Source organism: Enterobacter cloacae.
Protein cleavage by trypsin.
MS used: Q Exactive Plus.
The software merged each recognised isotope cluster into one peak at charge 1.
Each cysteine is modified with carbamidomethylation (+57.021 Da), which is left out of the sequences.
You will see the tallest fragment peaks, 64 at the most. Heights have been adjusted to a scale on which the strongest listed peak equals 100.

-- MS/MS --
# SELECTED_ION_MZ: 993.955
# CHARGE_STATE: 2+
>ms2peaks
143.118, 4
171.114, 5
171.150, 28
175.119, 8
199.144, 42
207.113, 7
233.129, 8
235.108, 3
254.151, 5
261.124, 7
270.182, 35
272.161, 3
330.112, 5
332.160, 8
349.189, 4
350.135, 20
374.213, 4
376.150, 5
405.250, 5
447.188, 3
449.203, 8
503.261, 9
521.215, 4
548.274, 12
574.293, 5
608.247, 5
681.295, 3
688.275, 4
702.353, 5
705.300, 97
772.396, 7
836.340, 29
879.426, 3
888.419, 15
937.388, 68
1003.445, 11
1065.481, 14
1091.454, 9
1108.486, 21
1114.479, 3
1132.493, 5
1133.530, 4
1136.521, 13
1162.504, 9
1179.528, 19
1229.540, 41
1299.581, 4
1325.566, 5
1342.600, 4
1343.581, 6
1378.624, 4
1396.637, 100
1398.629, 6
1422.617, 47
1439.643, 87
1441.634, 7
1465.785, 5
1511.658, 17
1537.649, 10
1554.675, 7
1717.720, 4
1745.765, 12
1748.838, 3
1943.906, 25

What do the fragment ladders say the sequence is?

Precursor m/z 993.955, charge 2+, neutral mass 1985.895 Da.

y ions read from the C-terminal end; the starting point is water plus a proton (19.018):
y1 175.119: +156.101 = R
y? 521.215: +346.096 = a gap that may be C(+57.02) + W (this step gives no order)
y? 608.247: +87.032 = S
y? 705.300: +97.053 = P
y? 836.340: +131.040 = M
y? 937.388: +101.048 = T
y? 1108.486: +171.098 = K(+43.01)
y? 1179.528: +71.042 = A
y? 1342.600: +163.072 = Y
y? 1439.643: +97.043 = P
y? 1554.675: +115.032 = D
y? 1717.720: +163.045 = Y
Intact peptide (MH+) less the final y ion: 269.18 = a gap that may be L/I + R (this step gives no order)

Here is the b series, read from the N-terminus and starting from a proton (1.007):
b2 199.144: +198.137 = a gap consistent with V + V
b3 270.182: +71.038 = A
b5 548.274: +278.092 = a gap that may be D + Y, or F + M, or M + M(+15.99) (this step gives no order)
b? 879.426: +331.152 = residues not identified by this step

Reading, N- to C-terminus: (198.137 Da)AYDPYAK[Carbamyl]TMPS(346.096 Da)R (unresolved stretches are given as masses).

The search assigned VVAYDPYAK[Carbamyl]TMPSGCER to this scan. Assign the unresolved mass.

198.137 = VV (calculated 198.137)
346.096 = GC[Carbamidomethyl]E (calculated 346.095)
Its calculated mass is 1985.898 Da, and the precursor gives 1985.895.

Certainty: fairly high
Assignments: 175.119 is y1; 521.215 is y4; 608.247 is y5; 705.300 is y6; 836.340 is y7; 937.388 is y8; 1108.486 is y9; 1179.528 is y10; 1342.600 is y11; 1439.643 is y12; 1554.675 is y13; 1717.720 is y14; 199.144 is b2; 270.182 is b3; 548.274 is b5; 879.426 is b8; 688.275 is y6-NH3; 1091.454 is y9-NH3; 1162.504 is y10-NH3; 1325.566 is y11-NH3; 1422.617 is y12-NH3; 1537.649 is y13-NH3; 171.150 is a2; 143.118 is internal-VA-CO; 171.114 is internal-VA; 207.113 is internal-AY-CO; 233.129 is internal-PY-CO; 235.108 is internal-AY; 261.124 is internal-PY; 332.160 is internal-PYA; 350.135 is internal-AYD; 376.150 is internal-YDP; 447.188 is internal-AYDP; 449.203 is internal-VAYD; 503.261 is internal-PYAK[Carbamyl]